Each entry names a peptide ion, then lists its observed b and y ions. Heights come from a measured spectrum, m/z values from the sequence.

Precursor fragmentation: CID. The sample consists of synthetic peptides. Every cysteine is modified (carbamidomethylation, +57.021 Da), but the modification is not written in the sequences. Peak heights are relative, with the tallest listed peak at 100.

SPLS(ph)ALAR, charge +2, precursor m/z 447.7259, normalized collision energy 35
175.119=19 <y1>
185.092=14 <b2>
215.642=2 <y4^2>
246.156=21 <y2>
298.176=15 <b3>
299.141=5 <y5^2>
355.683=38 <y6^2>
359.240=17 <y3>
404.210=100 <y7^2>
430.277=50 <y4>
536.212=7 <b5>
597.276=27 <y5>
649.296=8 <b6>
710.360=9 <y6>
720.333=5 <b7>
807.412=7 <y7>

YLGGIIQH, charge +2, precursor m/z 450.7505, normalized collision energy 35
156.077=8 <y1>
277.155=38 <b2>
284.135=1 <y2>
334.176=3 <b3>
369.219=3 <y7^2>
391.198=3 <b4>
397.219=11 <y3>
504.282=7 <b5>
510.303=3 <y4>
567.325=5 <y5>
617.366=2 <b6>
624.346=100 <y6>
737.430=3 <y7>
745.424=4 <b7>

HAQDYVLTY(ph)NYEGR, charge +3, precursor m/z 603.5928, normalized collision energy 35
209.103=1 <b2>
226.598=5 <b4^2>
232.140=9 <y2>
308.130=3 <b5^2>
337.162=2 <b3>
357.664=15 <b6^2>
361.183=14 <y3>
414.206=27 <b7^2>
441.163=53 <y6^2>
452.189=6 <b4>
464.730=37 <b8^2>
491.687=63 <y7^2>
524.246=12 <y4>
548.229=38 <y8^2>
586.245=84 <b9^2>
597.763=100 <y9^2>
615.252=11 <b5>
643.266=1 <b10^2>
679.295=4 <y10^2>
714.321=51 <b6>
724.798=16 <b11^2>
736.808=4 <y11^2>
789.319=5 <b12^2>
800.838=6 <y12^2>
817.830=6 <b13^2>
827.405=45 <b7>
836.356=3 <y13^2>
881.319=27 <y6>
928.452=28 <b8>
982.367=18 <y7>
1095.451=3 <y8>

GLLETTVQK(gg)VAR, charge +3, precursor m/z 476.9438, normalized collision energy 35
171.113=10 <b2>
173.116=2 <y3^2>
175.119=3 <y1>
246.156=4 <y2>
284.197=8 <b3>
294.185=5 <y4^2>
345.224=5 <y3>
358.214=7 <y5^2>
407.748=9 <y6^2>
413.239=6 <b4>
458.272=36 <y7^2>
508.796=25 <y8^2>
514.287=2 <b5>
542.803=2 <b9^2>
573.317=35 <y9^2>
587.362=5 <y4>
592.338=5 <b10^2>
615.335=10 <b6>
627.856=3 <b11^2>
629.859=100 <y10^2>
686.401=1 <y11^2>
714.403=2 <b7>
715.421=2 <y5>
842.462=1 <b8>
1084.600=1 <b9>

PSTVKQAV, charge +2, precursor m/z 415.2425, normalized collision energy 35
118.086=2 <y1>
185.092=39 <b2>
189.123=17 <y2>
257.155=1 <b5^2>
272.676=2 <y5^2>
286.140=8 <b3>
317.182=12 <y3>
321.184=5 <b6^2>
323.200=2 <y6^2>
356.703=77 <b7^2>
366.716=19 <y7^2>
385.208=33 <b4>
445.277=39 <y4>
513.303=18 <b5>
544.345=42 <y5>
641.362=14 <b6>
645.393=100 <y6>
712.399=30 <b7>
732.425=54 <y7>

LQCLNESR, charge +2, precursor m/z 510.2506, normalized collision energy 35
175.119=2 <y1>
242.150=30 <b2>
262.151=15 <y2>
389.679=4 <y6^2>
391.194=5 <y3>
402.181=13 <b3>
453.709=13 <y7^2>
505.237=6 <y4>
618.321=20 <y5>
629.308=2 <b5>
758.350=5 <b6>
778.351=100 <y6>

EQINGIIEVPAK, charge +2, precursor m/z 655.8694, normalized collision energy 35
218.150=3 <y2>
258.108=6 <b2>
315.203=100 <y3>
371.193=4 <b3>
414.271=57 <y4>
485.235=2 <b4>
527.319=6 <y10^2>
542.257=2 <b5>
543.314=50 <y5>
591.348=5 <y11^2>
768.425=5 <b7>
769.482=12 <y7>
826.503=31 <y8>
897.468=9 <b8>
940.546=41 <y9>
996.536=23 <b9>
1053.630=23 <y10>

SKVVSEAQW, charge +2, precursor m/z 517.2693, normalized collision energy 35
205.097=35 <y1>
216.134=9 <b2>
315.203=9 <b3>
315.676=7 <b6^2>
333.156=10 <y2>
404.193=24 <y3>
414.271=100 <b4>
415.224=19 <b8^2>
473.753=2 <y8^2>
501.303=16 <b5>
533.235=9 <y4>
620.267=79 <y5>
630.346=29 <b6>
701.383=15 <b7>
719.336=7 <y6>
818.404=16 <y7>
829.441=86 <b8>